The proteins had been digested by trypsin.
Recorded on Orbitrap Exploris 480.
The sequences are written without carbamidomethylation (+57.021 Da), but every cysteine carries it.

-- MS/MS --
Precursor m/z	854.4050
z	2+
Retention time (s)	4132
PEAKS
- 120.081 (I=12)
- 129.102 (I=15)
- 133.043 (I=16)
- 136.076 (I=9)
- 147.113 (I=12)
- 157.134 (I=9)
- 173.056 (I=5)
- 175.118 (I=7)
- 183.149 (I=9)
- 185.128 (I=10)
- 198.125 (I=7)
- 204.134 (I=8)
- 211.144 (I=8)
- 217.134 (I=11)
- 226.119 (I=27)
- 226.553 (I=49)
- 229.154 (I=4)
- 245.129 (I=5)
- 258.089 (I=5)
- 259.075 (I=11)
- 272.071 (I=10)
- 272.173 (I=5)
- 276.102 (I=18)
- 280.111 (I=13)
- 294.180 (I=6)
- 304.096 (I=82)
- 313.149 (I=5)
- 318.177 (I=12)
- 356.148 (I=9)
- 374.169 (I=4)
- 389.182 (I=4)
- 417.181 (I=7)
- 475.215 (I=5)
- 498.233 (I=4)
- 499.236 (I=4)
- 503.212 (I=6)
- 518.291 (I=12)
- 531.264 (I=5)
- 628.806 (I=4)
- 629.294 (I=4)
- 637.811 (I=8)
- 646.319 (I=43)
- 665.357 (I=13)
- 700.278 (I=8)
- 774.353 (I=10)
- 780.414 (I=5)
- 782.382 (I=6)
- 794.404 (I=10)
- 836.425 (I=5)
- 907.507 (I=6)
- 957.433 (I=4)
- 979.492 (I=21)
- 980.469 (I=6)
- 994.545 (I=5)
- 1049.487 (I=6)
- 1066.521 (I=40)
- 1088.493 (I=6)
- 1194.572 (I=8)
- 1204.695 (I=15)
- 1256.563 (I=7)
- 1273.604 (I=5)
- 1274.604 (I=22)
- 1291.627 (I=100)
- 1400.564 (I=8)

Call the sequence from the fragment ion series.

Precursor neutral mass is 1706.795 Da (m/z 854.4050, charge state 2+).

The y ladder begins at 19.018 (water plus a proton) and is read from the C-terminus:
y1 147.113: +128.095 = K
y2 204.134: +57.021 = G
y3 318.177: +114.043 = N
y5 518.291: +200.114 = perhaps L/I + S, or T + V (order unknown)
y6 665.357: +147.066 = F
y7 794.404: +129.047 = E
y9 979.492: +185.088 = perhaps A + N, or G + Q (order unknown)
y10 1066.521: +87.029 = S
y11 1194.572: +128.051 = Q
y12 1291.627: +97.055 = P
The whole peptide (MH+) lies 416.18 above the last y ion, matching an unassigned stretch

b ions read from the N-terminal end; the starting point is a proton (1.007):
b2 173.056: +172.049 = perhaps D + G (order unknown)
b3 304.096: +131.040 = M
b4 417.181: +113.085 = L/I

Sequence with mass gaps: [gap 172.049]MLPQS[gap 185.088]EF[gap 200.114]NGK. Any L could be I.

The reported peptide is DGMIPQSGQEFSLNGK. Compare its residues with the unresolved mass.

Gap 172.049 -> DG (172.048)
Gap 185.088 -> GQ (185.080)
Gap 200.114 -> SL (200.116)
Peptide mass: 1706.793 Da (calculated).

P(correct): 99%
Marked peaks: 1291.627 [y12] | 304.096 [b3] | 646.319 [y12 2+] | 1066.521 [y10] | 226.119 [PQ internal] | 1274.604 [y12-NH3] | 979.492 [y9] | 276.102 [a3] | 129.102 [y1-H2O] | 665.357 [y6] | 120.081 [F immonium] | 147.113 [y1] | 318.177 [y3] | 518.291 [y5] | 794.404 [y7] | 183.149 [IP-CO internal] | 211.144 [IP internal] | 637.811 [y12-NH3 2+] | 204.134 [y2] | 1194.572 [y11] | 417.181 [b4] | 198.125 [PQ-CO internal] | 1049.487 [y10-NH3] | 313.149 [PQS internal] | 173.056 [b2] | 1273.604 [y12-H2O] | 498.233 [PQSGQ internal] | 389.182 [a4]